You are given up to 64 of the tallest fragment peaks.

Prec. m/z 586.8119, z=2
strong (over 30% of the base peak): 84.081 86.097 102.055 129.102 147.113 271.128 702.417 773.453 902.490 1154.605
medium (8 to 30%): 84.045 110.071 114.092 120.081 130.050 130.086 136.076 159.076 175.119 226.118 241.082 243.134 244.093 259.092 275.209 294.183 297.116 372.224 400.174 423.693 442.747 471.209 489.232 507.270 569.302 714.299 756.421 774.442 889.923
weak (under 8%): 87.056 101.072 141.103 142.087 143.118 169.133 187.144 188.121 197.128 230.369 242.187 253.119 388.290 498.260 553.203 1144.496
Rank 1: (fo)-IEEANEALKK
ID confidence: good
Other candidates: none
Mods: formylation on the N-terminus
Error: +0.7 ppm
Matched intensity: 74%
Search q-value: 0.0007
Protein match: Small ribosomal subunit protein uS2 (rpsB, A5FJG9)
Observed mass: 1171.609 Da
Ion assignments: imm(E) 102.055 | imm(L/I) 86.097 | y1-H2O 129.102 | y8 902.490 | b2 271.128 | y7 773.453 | y1 147.113 | imm(K-NH3) 84.081 | y6 702.417 | imm(E-H2O) 84.045 | a1 114.092 | y1-NH3 130.086 | b3 400.174 | internal EE-H2O 241.082 | internal EE 259.092 | y2 275.209 | y9-H2O(2+) 507.270 | y7-NH3 756.421 | y8-H2O(2+) 442.747 | b6 714.299 | b4 471.209 | internal NE 244.093 | a2 243.134 | internal LK 242.187 | y3 388.290 | imm(N) 87.056 | b2-H2O 253.119 | b1 142.087

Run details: Species: Flavobacterium johnsoniae. Cells cross-linked with DSSO, lysed in DDM, anti-GFP agarose pull-down, short SDS-PAGE stacking, in-gel trypsin digest; nanoLC C18 50 cm, Q Exactive Plus, data-dependent top-10 HCD, label-free quantification. The protease used was trypsin. The instrument in this experiment was Q Exactive Plus. Fragment m/z values are singly charged equivalents where a charge could be assigned, and as recorded otherwise.